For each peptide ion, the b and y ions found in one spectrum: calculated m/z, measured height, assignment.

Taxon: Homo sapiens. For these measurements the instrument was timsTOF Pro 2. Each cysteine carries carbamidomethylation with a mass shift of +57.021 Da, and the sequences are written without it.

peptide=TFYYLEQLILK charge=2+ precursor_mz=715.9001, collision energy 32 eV
249.123	60	b2
260.197	78	y2
373.281	38	y3
412.187	57	b3
486.365	44	y4
575.250	41	b4
614.424	36	y5
688.334	51	b5
743.466	100	y6
856.550	36	y7
945.435	61	b7
1019.614	33	y8
1058.519	36	b8
1171.603	23	b9
1182.677	65	y9

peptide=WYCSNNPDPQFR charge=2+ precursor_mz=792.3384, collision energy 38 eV
322.187	25	y2
350.150	29	b2
450.246	30	y3
510.181	24	b3
547.299	100	y4
597.213	13	b4
662.326	27	y5
759.378	36	y6
825.298	25	b6
873.421	28	y7
922.351	37	b7
987.464	12	y8
1037.378	39	b8
1074.496	48	y9
1234.527	15	y10

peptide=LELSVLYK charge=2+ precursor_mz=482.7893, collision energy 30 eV
310.176	33	y2
423.260	35	y3
443.250	30	b4
522.329	49	y4
542.318	23	b5
609.361	37	y5
722.445	100	y6
851.487	83	y7

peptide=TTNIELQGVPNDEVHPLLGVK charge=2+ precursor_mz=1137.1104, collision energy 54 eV
303.203	21	y3
317.146	42	b3
416.287	42	y4
430.230	67	b4
529.371	35	y5
559.272	99	b5
626.424	100	y6
672.356	38	b6
763.482	54	y7
800.415	40	b7
857.436	44	b8
862.551	27	y8
956.505	20	b9
991.594	33	y9
1106.620	15	y10
1220.663	27	y11
1317.716	31	y12
1473.806	25	y14
1601.865	4	y15

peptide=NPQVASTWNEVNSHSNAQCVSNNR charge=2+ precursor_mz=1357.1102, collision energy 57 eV
403.205	62	y3
439.230	100	b4
510.267	84	b5
589.305	55	y5
749.336	54	y6
1226.580	47	b11
1586.709	22	y14